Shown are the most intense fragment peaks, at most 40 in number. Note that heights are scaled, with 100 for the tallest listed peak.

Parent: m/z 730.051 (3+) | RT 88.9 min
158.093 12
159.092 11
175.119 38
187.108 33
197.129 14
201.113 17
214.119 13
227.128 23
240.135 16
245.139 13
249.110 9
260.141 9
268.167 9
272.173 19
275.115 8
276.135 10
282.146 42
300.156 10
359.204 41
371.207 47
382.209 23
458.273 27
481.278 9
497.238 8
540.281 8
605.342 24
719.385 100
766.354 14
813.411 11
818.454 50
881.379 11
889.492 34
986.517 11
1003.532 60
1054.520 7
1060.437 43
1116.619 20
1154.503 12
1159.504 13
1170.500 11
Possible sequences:
* GSLNSVGGVATEINAVNFVSPR (0.90)
Mods: none; Formula: C94H154N28O32; Share of listed intensity explained: 58%; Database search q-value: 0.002; Source protein: Photosystem II CP43 reaction center protein (psbC, P10898); Residues: 390-411; Protein's organism: Chlamydomonas reinhardtii; Observed mass: 2187.131 Da; Termini: one end was not made by the enzyme; Order not shown by the fragments: G1-E12
Fragment ions: 158.093 = y1-NH3; 175.119 = y1; 187.108 = internal-SV; 214.119 = internal-VN; 240.135 = b3-H2O; 272.173 = y2; 359.204 = y3; 458.273 = y4; 540.281 = b6-H2O; 605.342 = y5; 719.385 = y6; 818.454 = y7; 889.492 = y8; 986.517 = y9-NH3; 1003.532 = y9; 1054.520 = b12-H2O; 1116.619 = y10

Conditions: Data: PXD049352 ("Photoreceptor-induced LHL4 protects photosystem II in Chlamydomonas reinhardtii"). Organism: Chlamydomonas reinhardtii. Proteins were subjected to digestion with trypsin. Data acquired on Orbitrap Exploris 480.